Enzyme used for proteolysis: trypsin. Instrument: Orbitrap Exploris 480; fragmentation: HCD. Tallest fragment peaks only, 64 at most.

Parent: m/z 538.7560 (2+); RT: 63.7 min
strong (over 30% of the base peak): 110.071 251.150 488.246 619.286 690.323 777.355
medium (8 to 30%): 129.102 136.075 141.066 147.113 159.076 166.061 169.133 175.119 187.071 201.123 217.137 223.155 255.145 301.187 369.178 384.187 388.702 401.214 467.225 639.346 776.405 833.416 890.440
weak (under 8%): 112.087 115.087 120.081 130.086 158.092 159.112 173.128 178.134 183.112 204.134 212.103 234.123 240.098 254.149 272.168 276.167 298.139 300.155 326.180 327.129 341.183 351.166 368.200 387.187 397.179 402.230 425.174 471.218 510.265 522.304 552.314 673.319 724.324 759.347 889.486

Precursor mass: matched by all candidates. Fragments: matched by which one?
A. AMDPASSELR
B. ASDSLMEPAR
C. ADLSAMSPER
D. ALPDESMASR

C, peptide ADLSAMSPER.

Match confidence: 0.99
Ions assigned: immonium R-17 = 112.087 | y1-17 = 158.092 | a2 = 159.076 | internal LS-28 = 173.128 | y1 = 175.119 | internal LS-18 = 183.112 | b2 = 187.071 | internal LS = 201.123 | b3 = 300.155 | b4-18 = 369.178 | y3-17 = 384.187 | b4 = 387.187 | y3 = 401.214 | y4-17 = 471.218 | y4 = 488.246 | y5 = 619.286 | y6 = 690.323 | y7-18 = 759.347 | y7 = 777.355 | y8 = 890.440
Likely co-fragmented peptide: IHQESELHSYLTR (3+, m/z 538.27): b2 = 251.150 | y2 = 276.167 | y4 = 552.314 | y5 = 639.346 | b6 = 724.324 | y6 = 776.405 | y7 = 889.486